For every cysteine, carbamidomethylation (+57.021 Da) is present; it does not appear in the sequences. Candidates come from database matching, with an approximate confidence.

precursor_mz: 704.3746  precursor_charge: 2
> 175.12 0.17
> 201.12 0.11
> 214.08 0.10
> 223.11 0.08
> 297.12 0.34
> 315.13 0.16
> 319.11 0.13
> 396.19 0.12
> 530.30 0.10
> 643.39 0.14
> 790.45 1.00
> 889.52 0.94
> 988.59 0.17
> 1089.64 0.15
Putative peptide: TGCTVVFLNQLR
ID confidence: high
Modified residues: only the fixed ones | Calculated monoisotopic mass: 1406.7340 Da | Precursor mass error: +0.4 ppm | Intensity explained: 79% | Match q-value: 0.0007
Explained peaks:
mz,ion
175.12,y1
530.30,y4
643.39,y5
790.45,y6
889.52,y7
988.59,y8
1089.64,y9
319.11,b3
201.12,int(TV)

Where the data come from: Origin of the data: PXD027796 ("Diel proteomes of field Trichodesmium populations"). Sample details: organism: Trichodesmium; material: colonies of mixed morphology; setting: open ocean surface, subtropical Atlantic; extract: SDS protein extract, tryptic digest. Digested with trypsin. The measurements were made on Q Exactive HF.